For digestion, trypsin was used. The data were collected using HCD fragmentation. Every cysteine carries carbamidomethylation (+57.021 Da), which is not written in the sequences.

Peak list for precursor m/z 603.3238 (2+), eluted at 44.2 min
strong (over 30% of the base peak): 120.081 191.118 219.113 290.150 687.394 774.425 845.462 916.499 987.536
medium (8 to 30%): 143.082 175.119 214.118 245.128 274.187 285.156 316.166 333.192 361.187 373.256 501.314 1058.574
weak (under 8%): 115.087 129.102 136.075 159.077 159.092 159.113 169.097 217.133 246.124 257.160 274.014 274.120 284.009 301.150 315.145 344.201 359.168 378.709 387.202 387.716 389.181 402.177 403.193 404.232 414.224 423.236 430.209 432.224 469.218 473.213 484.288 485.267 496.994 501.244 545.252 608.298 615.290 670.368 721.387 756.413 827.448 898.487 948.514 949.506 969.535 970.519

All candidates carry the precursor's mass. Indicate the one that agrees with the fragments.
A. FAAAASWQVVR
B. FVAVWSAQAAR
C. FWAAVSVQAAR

Answer: A (FAAAASWQVVR). The number of matched b and y ions is 17 for A, 2 for B and 2 for C.

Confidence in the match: 99%
Peak assignments: int AA-28 at 115.087 | imm F at 120.081 | int AA at 143.082 | int AS at 159.077 | imm W at 159.092 | y1 at 175.119 | a2 at 191.118 | int AAA at 214.118 | b2 at 219.113 | int SW-28 at 246.124 | y2-17 at 257.160 | int SW at 274.120 | y2 at 274.187 | int AAAA at 285.156 | b3 at 290.150 | int AAAS at 301.150 | int WQ at 315.145 | a4 at 333.192 | y5(2+) at 344.201 | b4 at 361.187 | y3 at 373.256 | y6-18(2+) at 378.709 | y6(2+) at 387.716 | int SWQ at 402.177 | a5 at 404.232 | y7(2+) at 423.236 | b5 at 432.224 | int ASWQ at 473.213 | y4-17 at 484.288 | y9-18(2+) at 485.267 | b6-18 at 501.244 | y4 at 501.314 | y5-17 at 670.368 | y5 at 687.394 | y6-18 at 756.413 | y6 at 774.425 | y7-18 at 827.448 | y7 at 845.462 | y8-18 at 898.487 | y8 at 916.499 | y9-18 at 969.535 | y9 at 987.536 | y10 at 1058.574